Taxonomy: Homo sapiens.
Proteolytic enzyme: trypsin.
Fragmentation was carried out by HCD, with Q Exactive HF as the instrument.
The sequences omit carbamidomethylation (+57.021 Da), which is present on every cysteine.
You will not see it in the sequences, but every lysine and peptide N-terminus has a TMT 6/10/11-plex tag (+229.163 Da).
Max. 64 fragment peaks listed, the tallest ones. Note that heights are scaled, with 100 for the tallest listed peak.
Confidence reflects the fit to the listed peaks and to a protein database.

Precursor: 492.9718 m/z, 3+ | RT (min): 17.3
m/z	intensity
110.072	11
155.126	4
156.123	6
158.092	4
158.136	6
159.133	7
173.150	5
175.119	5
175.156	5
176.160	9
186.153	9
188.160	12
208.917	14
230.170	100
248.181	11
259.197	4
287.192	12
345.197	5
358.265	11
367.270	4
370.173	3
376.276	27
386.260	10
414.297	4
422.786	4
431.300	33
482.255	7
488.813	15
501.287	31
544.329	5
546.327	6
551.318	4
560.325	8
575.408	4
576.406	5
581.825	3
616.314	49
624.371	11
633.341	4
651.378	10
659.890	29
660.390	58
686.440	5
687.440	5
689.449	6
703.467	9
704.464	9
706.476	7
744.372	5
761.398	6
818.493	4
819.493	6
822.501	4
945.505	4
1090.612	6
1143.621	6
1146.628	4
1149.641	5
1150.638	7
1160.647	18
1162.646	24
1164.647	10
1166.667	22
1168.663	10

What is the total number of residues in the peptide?
A total of 7 residues.

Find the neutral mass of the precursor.
Computed: 1475.894 Da. Method: (m/z − 1.00728) × 3.

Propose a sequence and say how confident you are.
1. GVDDQKK [99%]

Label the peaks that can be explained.
230.170 (tag ion); 259.197 (a1); 287.192 (b1); 358.265 (a2); 367.270 (y2^2+); 376.276 (y1); 386.260 (b2); 422.786 (y3-NH3^2+); 431.300 (y3^2+); 488.813 (y4^2+); 501.287 (b3); 546.327 (y5^2+); 551.318 (b6^2+); 616.314 (b4); 744.372 (b5)

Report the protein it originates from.
Spliceosome-associated protein CWC15 homolog (CWC15, Q9P013), residues 200 to 206.

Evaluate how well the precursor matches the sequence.
The calculated m/z is 492.9712, so the error is +1.3 ppm.